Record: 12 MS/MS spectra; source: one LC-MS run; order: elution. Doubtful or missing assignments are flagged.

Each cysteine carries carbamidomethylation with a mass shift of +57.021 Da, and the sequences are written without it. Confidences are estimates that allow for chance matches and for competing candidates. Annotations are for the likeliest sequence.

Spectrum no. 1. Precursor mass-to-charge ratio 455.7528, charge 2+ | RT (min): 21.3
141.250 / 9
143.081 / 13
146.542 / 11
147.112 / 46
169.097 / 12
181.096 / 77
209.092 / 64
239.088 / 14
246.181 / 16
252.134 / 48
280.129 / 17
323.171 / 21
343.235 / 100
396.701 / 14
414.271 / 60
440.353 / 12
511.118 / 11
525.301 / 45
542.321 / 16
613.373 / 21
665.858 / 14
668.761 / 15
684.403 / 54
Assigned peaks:
  147.112 y1 +K
  246.181 y2 +V
  343.235 y3 +P
  414.271 y4 +A
  613.373 y6 +AQ
  684.403 y7 +A
  525.301 y5-NH3
  209.092 b2-H2O
  280.129 b3-H2O
  143.081 AA internal
  169.097 PA internal
Match: EPAAQAPVK
ID confidence: 99%

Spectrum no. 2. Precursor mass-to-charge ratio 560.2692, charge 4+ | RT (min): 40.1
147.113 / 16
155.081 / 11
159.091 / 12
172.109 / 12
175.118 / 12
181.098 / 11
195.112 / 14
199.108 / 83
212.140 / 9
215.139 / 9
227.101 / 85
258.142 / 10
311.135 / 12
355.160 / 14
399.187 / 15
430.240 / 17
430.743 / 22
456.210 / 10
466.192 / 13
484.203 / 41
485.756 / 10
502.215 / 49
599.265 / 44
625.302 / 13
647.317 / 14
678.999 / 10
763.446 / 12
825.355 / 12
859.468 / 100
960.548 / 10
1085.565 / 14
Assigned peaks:
  147.113 y1 +K
  859.468 y7
  430.240 y7^2
  1085.565 y9 +PE
  258.142 b2 +KE
  502.215 b4 +DE
  599.265 b5 +P
  825.355 b7 +PE
  485.756 y8-H2O^2
  355.160 b3-H2O
  484.203 b4-H2O
  181.098 PT-H2O internal
  195.112 PP internal
  199.108 PT internal
  227.101 EP internal
  399.187 PTEA internal
  159.091 imm(W)
Match: KEDEPPEQAEPEPTEAWKK
ID confidence: 90%

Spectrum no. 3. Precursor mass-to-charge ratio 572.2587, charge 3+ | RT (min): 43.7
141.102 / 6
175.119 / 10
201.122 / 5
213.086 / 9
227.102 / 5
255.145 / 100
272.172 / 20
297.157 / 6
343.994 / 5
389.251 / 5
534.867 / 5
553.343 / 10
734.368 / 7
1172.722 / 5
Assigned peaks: no assignments
Match: no confident match

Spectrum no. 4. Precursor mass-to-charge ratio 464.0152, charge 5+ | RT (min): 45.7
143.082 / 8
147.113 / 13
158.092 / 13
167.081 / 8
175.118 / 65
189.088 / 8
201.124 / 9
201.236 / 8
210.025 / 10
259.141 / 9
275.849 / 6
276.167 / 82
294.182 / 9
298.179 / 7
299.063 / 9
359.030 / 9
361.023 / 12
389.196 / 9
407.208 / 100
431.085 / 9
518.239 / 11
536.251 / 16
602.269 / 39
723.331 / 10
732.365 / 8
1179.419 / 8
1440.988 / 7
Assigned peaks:
  175.118 y1 +R
  276.167 y2 +T
  407.208 y3 +M
  536.251 y4 +E
  602.269 b10^2
  158.092 y1-NH3
  259.141 y2-NH3
  389.196 y3-H2O
  518.239 y4-H2O
  189.088 ST internal
  201.124 IS internal
Match: KSEEDGKEYHFISTEEMTR
ID confidence: 90%

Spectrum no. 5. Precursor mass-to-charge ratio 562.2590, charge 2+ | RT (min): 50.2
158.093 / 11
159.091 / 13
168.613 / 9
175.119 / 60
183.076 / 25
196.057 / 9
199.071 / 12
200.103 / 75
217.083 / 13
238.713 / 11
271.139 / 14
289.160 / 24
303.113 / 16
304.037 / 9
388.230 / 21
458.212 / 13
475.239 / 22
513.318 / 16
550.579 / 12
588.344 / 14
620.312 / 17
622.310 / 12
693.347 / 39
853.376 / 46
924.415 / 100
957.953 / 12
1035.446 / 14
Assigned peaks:
  175.119 y1 +R
  289.160 y2 +N
  475.239 y3 +W
  622.310 y4 +F
  693.347 y5 +A
  853.376 y6 +C
  924.415 y7 +A
  200.103 b2 +AQ
  271.139 b3 +A
  158.093 y1-NH3
  458.212 y3-NH3
  1035.446 y8-NH3
  183.076 b2-NH3
  303.113 ACA internal
  159.091 imm(W)
Match: AQACAFWNR
ID confidence: 99%

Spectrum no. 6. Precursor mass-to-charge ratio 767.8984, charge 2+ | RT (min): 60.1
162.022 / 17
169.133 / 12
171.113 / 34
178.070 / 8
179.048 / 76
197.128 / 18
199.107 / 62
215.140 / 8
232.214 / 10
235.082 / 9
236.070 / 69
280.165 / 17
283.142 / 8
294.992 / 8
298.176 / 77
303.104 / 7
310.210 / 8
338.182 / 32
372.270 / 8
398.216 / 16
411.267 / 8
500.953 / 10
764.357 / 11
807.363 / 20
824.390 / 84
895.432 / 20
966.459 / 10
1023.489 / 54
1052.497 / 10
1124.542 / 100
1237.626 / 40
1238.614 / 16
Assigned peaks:
  1124.542 y9
  1237.626 y10 +L
  199.107 b2 +TP
  298.176 b3 +V
  280.165 b3-H2O
  171.113 a2
  310.210 PVL internal
  338.182 IHS internal
Match: TPVLIHSFPACHR
ID confidence: 90%

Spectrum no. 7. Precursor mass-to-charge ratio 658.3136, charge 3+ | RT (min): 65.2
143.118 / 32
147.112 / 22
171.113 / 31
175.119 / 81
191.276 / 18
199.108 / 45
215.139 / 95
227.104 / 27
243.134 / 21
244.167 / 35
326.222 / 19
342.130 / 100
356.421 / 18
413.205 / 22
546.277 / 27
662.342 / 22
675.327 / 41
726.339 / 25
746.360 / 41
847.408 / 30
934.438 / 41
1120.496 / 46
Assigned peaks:
  175.119 y1 +R
  546.277 y4 +SFH
  675.327 y5 +E
  746.360 y6 +A
  847.408 y7 +T
  934.438 y8 +S
  1120.496 y10 +DA
  243.134 b2 +EL
  215.139 a2
  143.118 GL-CO internal
  171.113 GL internal
  199.108 PE-CO internal
  227.104 PE internal
  342.130 PED internal
Match: ELPEDVGLDASTAESFHR
ID confidence: 90%

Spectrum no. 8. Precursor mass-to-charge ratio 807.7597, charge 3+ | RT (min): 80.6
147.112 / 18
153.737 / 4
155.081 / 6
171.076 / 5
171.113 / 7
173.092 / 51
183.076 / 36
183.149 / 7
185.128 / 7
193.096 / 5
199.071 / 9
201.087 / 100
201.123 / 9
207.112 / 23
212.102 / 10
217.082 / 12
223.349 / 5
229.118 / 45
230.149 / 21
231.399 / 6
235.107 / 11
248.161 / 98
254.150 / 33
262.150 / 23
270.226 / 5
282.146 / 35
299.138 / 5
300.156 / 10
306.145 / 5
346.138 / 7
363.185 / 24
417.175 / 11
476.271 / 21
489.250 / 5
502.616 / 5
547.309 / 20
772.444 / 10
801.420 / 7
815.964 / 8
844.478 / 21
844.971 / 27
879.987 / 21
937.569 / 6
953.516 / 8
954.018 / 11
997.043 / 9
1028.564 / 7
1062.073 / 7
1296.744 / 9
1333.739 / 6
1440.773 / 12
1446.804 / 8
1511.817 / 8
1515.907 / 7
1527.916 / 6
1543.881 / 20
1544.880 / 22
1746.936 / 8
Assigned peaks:
  147.112 y1 +K
  248.161 y2 +T
  363.185 y3 +D
  476.271 y4 +L
  547.309 y5 +A
  1333.739 y12
  1446.804 y13 +L
  1543.881 y14 +P
  772.444 y14^2
  815.964 y15^2 +S
  844.478 y16^2 +G
  879.987 y17^2 +A
  953.516 y18^2 +F
  997.043 y19^2 +S
  201.087 b2 +EA
  300.156 b3 +V
  230.149 y2-H2O
  183.076 b2-H2O
  282.146 b3-H2O
  173.092 a2
  171.113 AV internal
  185.128 AI internal
  199.071 ES-H2O internal
  201.123 LS internal
  207.112 SF-CO internal
  217.082 ES internal
  229.118 VE internal
  235.107 SF internal
  306.145 SFA internal
  954.018 y18^2+i
  1544.880 y14+i
Match: EAVESFAGSPLSYRPVAIALDTK
ID confidence: 99%

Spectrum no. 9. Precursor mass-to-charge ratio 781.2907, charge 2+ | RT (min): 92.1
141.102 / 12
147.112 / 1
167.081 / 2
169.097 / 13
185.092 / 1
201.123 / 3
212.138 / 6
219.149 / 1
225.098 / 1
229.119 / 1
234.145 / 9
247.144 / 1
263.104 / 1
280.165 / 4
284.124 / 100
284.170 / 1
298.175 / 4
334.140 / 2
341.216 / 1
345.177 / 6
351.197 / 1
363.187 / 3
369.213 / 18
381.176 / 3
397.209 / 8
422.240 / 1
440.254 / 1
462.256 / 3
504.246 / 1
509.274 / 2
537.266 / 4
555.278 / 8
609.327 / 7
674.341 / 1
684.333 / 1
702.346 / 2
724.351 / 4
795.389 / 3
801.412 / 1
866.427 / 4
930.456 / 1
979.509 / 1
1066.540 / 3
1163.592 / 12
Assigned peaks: no assignments
Match: unidentified

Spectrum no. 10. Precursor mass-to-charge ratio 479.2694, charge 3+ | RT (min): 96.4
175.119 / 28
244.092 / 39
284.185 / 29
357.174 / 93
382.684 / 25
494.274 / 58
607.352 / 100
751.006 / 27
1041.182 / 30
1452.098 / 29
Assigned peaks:
  175.119 y1 +R
  494.274 y4 +AFT
  607.352 y5 +L
  244.092 b2 +DQ
  357.174 b3 +L
Match: DQLVYPLLAFTR
ID confidence: 90%

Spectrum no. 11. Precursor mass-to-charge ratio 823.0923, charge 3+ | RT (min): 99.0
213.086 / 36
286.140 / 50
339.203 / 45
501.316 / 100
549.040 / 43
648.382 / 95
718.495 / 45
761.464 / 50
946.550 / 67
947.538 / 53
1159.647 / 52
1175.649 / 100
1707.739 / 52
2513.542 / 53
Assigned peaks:
  501.316 y5
  648.382 y6 +F
  761.464 y7 +L
  946.550 y9 +GQ
  1175.649 y11 +QT
  286.140 b3 +GLD
  213.086 PD internal
  339.203 PLQ internal
Match: GLDLNGGPDDPLQQTGQLFGGLVR
ID confidence: 90%

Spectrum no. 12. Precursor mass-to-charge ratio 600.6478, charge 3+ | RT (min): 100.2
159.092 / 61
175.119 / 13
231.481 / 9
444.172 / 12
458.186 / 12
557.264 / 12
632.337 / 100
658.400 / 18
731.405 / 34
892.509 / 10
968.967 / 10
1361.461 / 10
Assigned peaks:
  175.119 y1 +R
  632.337 y5
  731.405 y6 +V
  444.172 b4
  458.186 NDDI internal
  159.092 imm(W)
Match: VNDDIIVNWVNETLR
ID confidence: 90%

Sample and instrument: The sample was taken from Homo sapiens. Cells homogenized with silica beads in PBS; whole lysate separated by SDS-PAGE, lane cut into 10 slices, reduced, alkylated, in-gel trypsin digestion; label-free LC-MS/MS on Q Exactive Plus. Digestion protease: trypsin. The technique used to fragment the peptides was HCD.